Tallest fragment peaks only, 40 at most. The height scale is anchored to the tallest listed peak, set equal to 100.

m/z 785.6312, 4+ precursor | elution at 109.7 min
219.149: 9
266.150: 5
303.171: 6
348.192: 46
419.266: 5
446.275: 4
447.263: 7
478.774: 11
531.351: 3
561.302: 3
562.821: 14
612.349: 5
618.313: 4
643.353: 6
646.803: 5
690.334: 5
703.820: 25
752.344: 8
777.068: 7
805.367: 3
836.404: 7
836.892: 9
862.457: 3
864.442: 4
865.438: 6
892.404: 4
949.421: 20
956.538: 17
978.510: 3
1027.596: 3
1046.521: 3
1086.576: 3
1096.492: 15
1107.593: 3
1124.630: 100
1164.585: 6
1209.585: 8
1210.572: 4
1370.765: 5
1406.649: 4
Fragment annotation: 446.275: y4, 561.302: y5, 690.334: y6, 805.367: y7, 892.404: y8, 949.421: y9, 1096.492: y10, 1209.585: y11, 862.457: b7, 646.803: b11^2, 1406.649: b12, 703.820: b12^2, 752.344: b13^2, 836.404: b15-H2O^2, 836.892: b15-NH3^2
Ranked matches: {"TLHM(+15.99)LHIDEGENPVSIQLFGSDEDSLAR": 0.90}
Calculated mass: 3138.4928 Da | Precursor mass error: +0.9 ppm | Share of listed intensity explained: 30% | Bond coverage: 12 of 27 | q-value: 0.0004 | Protein's organism: Streptococcus pneumoniae | Order not fixed by the main ion series: T1-I7, D8-E11, V14-Q17, S25-R28

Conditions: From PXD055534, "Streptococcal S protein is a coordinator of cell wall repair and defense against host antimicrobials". The sample comes from Streptococcus pneumoniae D39. Protein cleavage by trypsin. Acquired on Orbitrap Exploris 480.